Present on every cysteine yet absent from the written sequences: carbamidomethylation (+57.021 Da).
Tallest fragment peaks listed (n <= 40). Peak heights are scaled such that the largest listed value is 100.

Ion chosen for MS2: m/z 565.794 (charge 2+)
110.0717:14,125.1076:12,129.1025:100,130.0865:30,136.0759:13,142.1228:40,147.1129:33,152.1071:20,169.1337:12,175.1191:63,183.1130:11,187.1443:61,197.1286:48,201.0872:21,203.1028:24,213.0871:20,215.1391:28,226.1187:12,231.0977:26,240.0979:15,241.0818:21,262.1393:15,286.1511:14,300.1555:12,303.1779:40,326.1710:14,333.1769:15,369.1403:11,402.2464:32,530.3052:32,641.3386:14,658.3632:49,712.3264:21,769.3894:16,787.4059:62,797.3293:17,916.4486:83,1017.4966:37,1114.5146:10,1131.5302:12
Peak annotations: y1+ at 175.1191, a2+ at 187.1443, b2-H2O+ at 197.1286, int. TE-CO at 203.1028, int. TE-H2O at 213.0871, b2+ at 215.1391, int. TE at 231.0977, y2-NH3+ at 286.1511, y2+ at 303.1779, b3-H2O+ at 326.1710, y3+ at 402.2464, y4+ at 530.3052, y5-NH3+ at 641.3386, y5+ at 658.3632, y6-H2O+ at 769.3894, y6+ at 787.4059, y7+ at 916.4486, y8+ at 1017.4966
Best hit: LTEEQQVQR 99%
Chemical formula: C46H79N15O18
Calculated mass: 1129.5728 Da
Backbone bonds with an ion: 8 of 8
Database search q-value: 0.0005
Observed mass: 1129.573 Da
Stretches of unproven order: none

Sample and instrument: Organisms in this study: Spodoptera frugiperda and Trichoplusia ni. Sample details: strain: Sf21; material: cells; extract: tryptic peptides, high pH reversed-phase prefractionated; method: MaxQuant Andromeda peak list, HCD FTMS. Enzymatic digestion was performed using trypsin. The peak lists were processed by MaxQuant, which moves fragments of known charge to their 1+ m/z.